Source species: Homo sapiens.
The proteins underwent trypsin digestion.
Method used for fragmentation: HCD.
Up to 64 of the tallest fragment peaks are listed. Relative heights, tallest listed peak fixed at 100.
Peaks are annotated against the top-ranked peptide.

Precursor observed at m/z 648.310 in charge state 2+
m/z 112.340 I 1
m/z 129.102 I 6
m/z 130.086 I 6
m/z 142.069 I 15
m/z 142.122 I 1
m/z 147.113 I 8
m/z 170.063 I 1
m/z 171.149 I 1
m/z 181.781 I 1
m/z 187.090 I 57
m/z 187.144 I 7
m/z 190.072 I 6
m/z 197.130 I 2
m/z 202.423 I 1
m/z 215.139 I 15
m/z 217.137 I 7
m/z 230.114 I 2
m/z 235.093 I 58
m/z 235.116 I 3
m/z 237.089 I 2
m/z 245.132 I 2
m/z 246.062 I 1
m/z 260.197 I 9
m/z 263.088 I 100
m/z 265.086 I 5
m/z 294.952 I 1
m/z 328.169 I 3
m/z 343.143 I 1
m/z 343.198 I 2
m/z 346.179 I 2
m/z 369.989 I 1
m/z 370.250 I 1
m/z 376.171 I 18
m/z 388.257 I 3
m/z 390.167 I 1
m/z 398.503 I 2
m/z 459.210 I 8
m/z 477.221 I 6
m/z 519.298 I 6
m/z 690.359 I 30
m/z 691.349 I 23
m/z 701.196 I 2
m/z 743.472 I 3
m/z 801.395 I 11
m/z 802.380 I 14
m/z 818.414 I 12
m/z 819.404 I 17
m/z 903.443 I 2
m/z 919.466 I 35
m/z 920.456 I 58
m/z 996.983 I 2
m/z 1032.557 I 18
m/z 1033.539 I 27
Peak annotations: y1 +K (147.113), y2 +L (260.197), y3 +Q (388.257), y4 +M (519.298), y6 +GN[+0.9840] (691.349), y6++ (346.179), y7 +Q (819.404), y8 +T (920.456), y9 +I (1033.539), b2 +MM (263.088), b3 +I (376.171), b4 +T (477.221), y1-H2O (129.102), y1-NH3 (130.086), y7-NH3 (802.380), b4-H2O (459.210), a2 (235.093), int. IT-CO (187.144), int. IT-H2O (197.130), int. IT (215.139), int. MI-CO (217.137), int. TQ (230.114), int. MI (245.132), int. ITQ (343.198)
Proposed sequence: MMITQGN[+0.9840]MQLK, 0.90 or MMITQ[+0.9840]GNMQLK, 0.05
These differ only in where the modification sits.
Modified residues: deamidation on N7 | Elemental formula: C53H94N14O17S3 | Calculated mass: 1294.6084 Da | Matched intensity: 65% | Backbone bonds with an ion: 8 of 10